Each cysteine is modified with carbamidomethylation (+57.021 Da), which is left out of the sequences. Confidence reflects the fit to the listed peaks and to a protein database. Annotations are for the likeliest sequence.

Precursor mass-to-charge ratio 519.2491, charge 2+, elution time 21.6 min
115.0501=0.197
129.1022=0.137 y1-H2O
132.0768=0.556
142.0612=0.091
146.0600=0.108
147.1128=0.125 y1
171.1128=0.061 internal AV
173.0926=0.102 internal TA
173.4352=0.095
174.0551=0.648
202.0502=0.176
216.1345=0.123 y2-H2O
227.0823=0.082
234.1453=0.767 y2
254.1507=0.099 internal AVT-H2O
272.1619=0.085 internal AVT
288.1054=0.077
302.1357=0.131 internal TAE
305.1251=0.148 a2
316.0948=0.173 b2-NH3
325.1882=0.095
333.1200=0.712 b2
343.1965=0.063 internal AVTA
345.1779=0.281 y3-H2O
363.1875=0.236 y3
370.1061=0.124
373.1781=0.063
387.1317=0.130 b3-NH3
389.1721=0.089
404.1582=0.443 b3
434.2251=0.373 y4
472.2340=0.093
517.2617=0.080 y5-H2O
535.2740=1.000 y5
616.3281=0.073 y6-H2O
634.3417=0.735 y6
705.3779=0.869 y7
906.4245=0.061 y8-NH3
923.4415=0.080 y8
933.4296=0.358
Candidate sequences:
#1 NW[Dioxidation]AVTAESK (confidence 0.90)
Modified residues: dioxidation on W2
Calculated mass: 1036.4825 Da
Cleavages seen: 8 of 8
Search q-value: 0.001
Source protein: Major outer membrane protein (HMPREF0397_1003, D5RCR8)
Species: Fusobacterium nucleatum
Stretches of unproven order: none

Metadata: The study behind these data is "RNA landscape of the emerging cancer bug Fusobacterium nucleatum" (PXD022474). The sample was prepared from Fusobacterium nucleatum subsp. nucleatum ATCC 23726. Sample details: strain: ATCC 23726. The proteins had been digested by trypsin. Acquisition details: instrument Orbitrap Fusion, fragmentation HCD.